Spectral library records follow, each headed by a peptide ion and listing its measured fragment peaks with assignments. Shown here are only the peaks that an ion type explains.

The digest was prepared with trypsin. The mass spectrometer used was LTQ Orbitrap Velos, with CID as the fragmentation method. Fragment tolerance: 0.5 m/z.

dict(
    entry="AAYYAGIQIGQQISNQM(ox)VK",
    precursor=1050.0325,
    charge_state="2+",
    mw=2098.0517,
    mzs=[512.2, 521.3, 540.2, 597.2, 635.3, 682.3, 692.3, 705.3, 710.3, 722.3, 723.4, 835.4, 838.4, 897.5, 933.5, 951.4, 952.4, 963.4, 979.0, 1008.4, 1074.4, 1091.4, 1131.5, 1136.5, 1148.5, 1149.5, 1244.5, 1246.6, 1261.6, 1262.6, 1264.6, 1265.7, 1360.6, 1371.7, 1372.6, 1373.7, 1377.6, 1378.7, 1389.6, 1390.7, 1464.8, 1465.8, 1502.7, 1542.8, 1559.8, 1578.7, 1630.8, 1631.8, 1706.7, 1853.8, 1953.0],
    intensities=[341, 477, 551, 709, 1196, 916, 453, 396, 1621, 3471, 401, 1798, 1739, 967, 791, 3862, 542, 1825, 1032, 825, 427, 1041, 854, 748, 9999, 2131, 326, 314, 3305, 740, 895, 364, 370, 359, 1644, 469, 3247, 858, 4213, 1077, 766, 479, 654, 329, 1805, 804, 593, 352, 778, 339, 465],
    ann=["a(5)", "y(4)", "b(5)", "b(6)", "y(5)", "a(7)", "b(7)-H2O", "y(6)-NH3", "b(7)", "y(6)", "y(6) iso1", "y(7)", "b(8)", "y(16)^2+", "b(9)-H2O", "b(9)", "b(9) iso1", "y(8)", "y(17)^2+", "b(10)", "y(9)-NH3", "y(9)", "y(10)-NH3", "b(11)", "y(10)", "y(10) iso1", "y(11)-NH3", "b(12)-H2O", "y(11)", "y(11) iso1", "b(12)", "b(12) iso1", "b(13)-NH3", "y(12)-H2O", "y(12)-NH3", "y(12)-NH3 iso1", "b(13)", "b(13) iso1", "y(12)", "y(12) iso1", "b(14)", "b(14) iso1", "y(13)", "y(14)-NH3", "y(14)", "b(15)", "y(15)", "y(15) iso1", "b(16)", "b(17)", "b(18)"]
)
Certainty: 99%

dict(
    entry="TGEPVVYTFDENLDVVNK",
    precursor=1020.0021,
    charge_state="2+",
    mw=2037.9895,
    mzs=[360.2, 459.2, 484.2, 555.2, 565.3, 574.3, 583.3, 584.3, 687.5, 728.3, 729.4, 746.4, 747.4, 801.4, 802.5, 829.4, 847.4, 867.7, 876.7, 930.5, 931.5, 976.5, 977.6, 994.5, 1045.5, 1046.6, 1109.4, 1192.6, 1193.6, 1238.7, 1293.6, 1294.6, 1438.6, 1456.7, 1457.7, 1465.7, 1466.7, 1555.7, 1556.7, 1580.7, 1679.7, 1680.7, 1751.9, 1752.9, 1778.7, 1779.9],
    intensities=[677, 1044, 1037, 417, 575, 912, 2169, 425, 595, 812, 447, 1581, 530, 1080, 433, 424, 926, 1559, 9999, 1402, 583, 665, 355, 634, 1921, 1141, 579, 3269, 1971, 429, 6576, 4360, 475, 7358, 5844, 455, 361, 2500, 1606, 428, 764, 507, 604, 486, 627, 598],
    ann=["y(3)", "y(4)", "b(5)", "a(6)", "b(6)-H2O", "y(5)", "b(6)", "b(6) iso1", "y(6)", "b(7)-H2O", "b(7)-H2O iso1", "b(7)", "b(7) iso1", "y(7)", "y(7) iso1", "b(8)-H2O", "b(8)", "y(15)-H2O^2+", "y(15)^2+", "y(8)", "y(8) iso1", "b(9)-H2O", "b(9)-H2O iso1", "b(9)", "y(9)", "y(9) iso1", "b(10)", "y(10)", "y(10) iso1", "b(11)", "y(11)", "y(11) iso1", "y(12)-H2O", "y(12)", "y(12) iso1", "b(13)", "b(13) iso1", "y(13)", "y(13) iso1", "b(14)", "b(15)", "b(15) iso1", "y(15)", "y(15) iso1", "b(16)", "b(16) iso1"]
)
Certainty: 99%

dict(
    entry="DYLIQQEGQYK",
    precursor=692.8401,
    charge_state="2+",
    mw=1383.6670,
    mzs=[251.0, 279.0, 310.1, 392.1, 393.1, 438.2, 440.7, 495.2, 496.2, 497.3, 505.2, 506.2, 553.8, 624.3, 625.2, 633.2, 635.5, 735.3, 752.3, 753.3, 761.4, 862.4, 863.3, 864.4, 880.4, 881.3, 890.4, 891.4, 947.3, 976.4, 993.4, 994.5, 1058.4, 1075.4, 1076.4, 1106.5, 1107.6, 1238.5, 1239.5],
    intensities=[2364, 2477, 861, 4980, 352, 270, 603, 2168, 275, 482, 2423, 382, 3054, 2187, 329, 640, 823, 590, 3816, 540, 739, 881, 1701, 375, 9999, 2054, 1435, 443, 352, 301, 4470, 1087, 257, 1239, 307, 1196, 359, 942, 344],
    ann=["a(2)", "b(2)", "y(2)", "b(3)", "b(3) iso1", "y(3)", "y(7)^2+", "y(4)", "y(4) iso1", "y(8)^2+", "b(4)", "b(4) iso1", "y(9)^2+", "y(5)", "y(5) iso1", "b(5)", "y(10)^2+", "y(6)-NH3", "y(6)", "y(6) iso1", "b(6)", "y(7)-H2O or a(7)", "y(7)-NH3", "y(7)-NH3 iso1", "y(7)", "y(7) iso1", "b(7)", "b(7) iso1", "b(8)", "y(8)-NH3", "y(8)", "y(8) iso1", "b(9)-NH3", "b(9)", "b(9) iso1", "y(9)", "y(9) iso1", "b(10)", "b(10) iso1"]
)
Certainty: 99%